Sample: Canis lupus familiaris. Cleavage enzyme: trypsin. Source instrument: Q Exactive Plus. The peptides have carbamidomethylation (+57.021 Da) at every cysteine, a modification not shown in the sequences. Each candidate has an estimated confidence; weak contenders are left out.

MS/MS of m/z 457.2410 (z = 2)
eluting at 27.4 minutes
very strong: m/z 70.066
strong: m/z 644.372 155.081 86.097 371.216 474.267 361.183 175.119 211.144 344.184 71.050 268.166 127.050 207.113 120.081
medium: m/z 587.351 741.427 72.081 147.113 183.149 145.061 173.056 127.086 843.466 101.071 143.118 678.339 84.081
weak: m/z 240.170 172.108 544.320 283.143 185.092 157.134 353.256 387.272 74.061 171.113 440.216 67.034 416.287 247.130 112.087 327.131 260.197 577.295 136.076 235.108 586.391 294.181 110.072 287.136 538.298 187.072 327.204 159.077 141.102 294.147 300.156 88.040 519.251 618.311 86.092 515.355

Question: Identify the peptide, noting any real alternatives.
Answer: GDPGLLGER (near certain)

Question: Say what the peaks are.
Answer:
m/z 70.07: immonium P
m/z 86.10: immonium L/I
m/z 88.04: immonium D
m/z 112.09: immonium R-NH3
m/z 127.09: int(PG-CO)
m/z 143.12: int(GL-CO)
m/z 145.06: a2
m/z 155.08: int(PG)
m/z 159.08: int(GE-CO)
m/z 171.11: int(GL)
m/z 173.06: b2
m/z 175.12: y1
m/z 187.07: int(GE)
m/z 268.17: int(PGL)
m/z 287.14: y2-NH3
m/z 294.18: y5++
m/z 300.16: int(LGE)
m/z 327.13: b4
m/z 361.18: y3
m/z 371.22: y7++
m/z 440.22: b5
m/z 474.27: y4
m/z 587.35: y5
m/z 644.37: y6
m/z 741.43: y7

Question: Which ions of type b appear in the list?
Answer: b2, b4 and b5.

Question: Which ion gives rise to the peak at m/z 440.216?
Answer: The peak at m/z 440.216 is assigned to b5, which represents the first 5 residues (GDPGL), charge 1+.

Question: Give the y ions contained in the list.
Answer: y1, y3, y4, y5, y6 and y7.